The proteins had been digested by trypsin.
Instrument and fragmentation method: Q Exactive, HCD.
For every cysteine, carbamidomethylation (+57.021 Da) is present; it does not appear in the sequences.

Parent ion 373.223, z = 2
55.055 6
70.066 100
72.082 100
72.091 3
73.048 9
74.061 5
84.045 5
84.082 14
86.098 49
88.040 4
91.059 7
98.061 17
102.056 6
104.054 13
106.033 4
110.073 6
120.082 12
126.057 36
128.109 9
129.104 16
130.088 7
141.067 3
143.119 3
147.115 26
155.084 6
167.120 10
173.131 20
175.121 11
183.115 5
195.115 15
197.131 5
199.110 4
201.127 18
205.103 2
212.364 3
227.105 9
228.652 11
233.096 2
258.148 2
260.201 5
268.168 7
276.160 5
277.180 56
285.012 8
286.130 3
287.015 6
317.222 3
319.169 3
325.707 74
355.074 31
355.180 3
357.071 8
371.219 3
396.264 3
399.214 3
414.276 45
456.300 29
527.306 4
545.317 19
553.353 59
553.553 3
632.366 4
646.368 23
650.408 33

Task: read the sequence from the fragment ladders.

The precursor's neutral mass is 744.431 Da, given m/z 373.223 and charge 2+.

The y-ion series, read from the C-terminus, with a start of 19.018 (water plus a proton):
y1 147.115: +128.097 = K
y2 260.201: +113.086 = L/I
y3 317.222: +57.021 = G
y4 414.276: +97.054 = P
y5 545.317: +131.041 = M
y6 646.368: +101.051 = T
MH+ exceeds the last y ion by 99.07, corresponding to V

The assignment is VTMPGIK, and calculation gives its mass as 744.420 Da. The ladders do not distinguish L from I.

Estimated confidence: near certain, 99%
Labelled peaks: 147.115 y(1) | 260.201 y(2) | 317.222 y(3) | 414.276 y(4) | 545.317 y(5) | 646.368 y(6) | 201.127 b(2) | 129.104 y(1)-H2O | 130.088 y(1)-NH3 | 396.264 y(4)-H2O | 183.115 b(2)-H2O | 173.131 a(2) | 155.084 int(PG) | 205.103 int(TM-CO) | 233.096 int(TM) | 268.168 int(PGI) | 399.214 int(MPGI) | 70.066 immonium P | 72.082 immonium V | 74.061 immonium T | 84.082 immonium K-NH3 | 86.098 immonium L/I | 104.054 immonium M